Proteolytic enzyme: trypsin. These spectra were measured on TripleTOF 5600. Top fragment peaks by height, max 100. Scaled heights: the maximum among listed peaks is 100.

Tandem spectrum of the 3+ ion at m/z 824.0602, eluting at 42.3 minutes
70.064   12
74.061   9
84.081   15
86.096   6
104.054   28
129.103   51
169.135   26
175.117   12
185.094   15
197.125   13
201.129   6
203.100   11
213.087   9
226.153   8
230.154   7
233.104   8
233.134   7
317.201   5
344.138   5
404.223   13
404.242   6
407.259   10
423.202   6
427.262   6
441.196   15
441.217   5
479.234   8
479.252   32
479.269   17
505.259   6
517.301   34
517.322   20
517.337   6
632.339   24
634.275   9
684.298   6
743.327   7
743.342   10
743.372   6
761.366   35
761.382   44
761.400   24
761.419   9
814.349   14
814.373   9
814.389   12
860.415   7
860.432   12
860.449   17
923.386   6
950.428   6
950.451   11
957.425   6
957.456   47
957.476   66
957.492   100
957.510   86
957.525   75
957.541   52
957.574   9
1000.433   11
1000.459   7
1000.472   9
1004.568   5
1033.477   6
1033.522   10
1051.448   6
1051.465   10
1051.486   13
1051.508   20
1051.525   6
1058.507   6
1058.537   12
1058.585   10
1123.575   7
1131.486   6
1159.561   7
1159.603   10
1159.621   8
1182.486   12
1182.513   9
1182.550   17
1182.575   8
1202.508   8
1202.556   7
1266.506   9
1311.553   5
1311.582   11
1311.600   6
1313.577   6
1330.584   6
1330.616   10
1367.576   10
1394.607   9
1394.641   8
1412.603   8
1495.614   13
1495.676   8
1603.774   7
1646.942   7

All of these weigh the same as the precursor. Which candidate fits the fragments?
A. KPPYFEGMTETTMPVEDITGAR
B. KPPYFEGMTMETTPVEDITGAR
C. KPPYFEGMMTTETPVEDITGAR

Choose B, KPPYFEGMTMETTPVEDITGAR. Matched fragment ions of the b and y series: 11 for A, 16 for B and 13 for C.

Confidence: secure, 99%
Marked peaks:
- P immonium, 70.06
- T immonium, 74.06
- K-NH3 immonium, 84.08
- L/I immonium, 86.10
- M immonium, 104.05
- y1, 175.12
- b2, 226.15
- y4, 404.22
- internal-PVED, 441.20
- y9 2+, 479.25
- y5, 517.30
- y6, 632.34
- y7-H2O, 743.37
- y7, 761.38
- y8, 860.45
- b8, 950.45
- y9, 957.49
- b9-H2O, 1033.48
- b9, 1051.49
- y10, 1058.54
- y11, 1159.60
- b10, 1182.55
- b11, 1311.58
- b12-H2O, 1394.61
- b12, 1412.60
- b13-H2O, 1495.68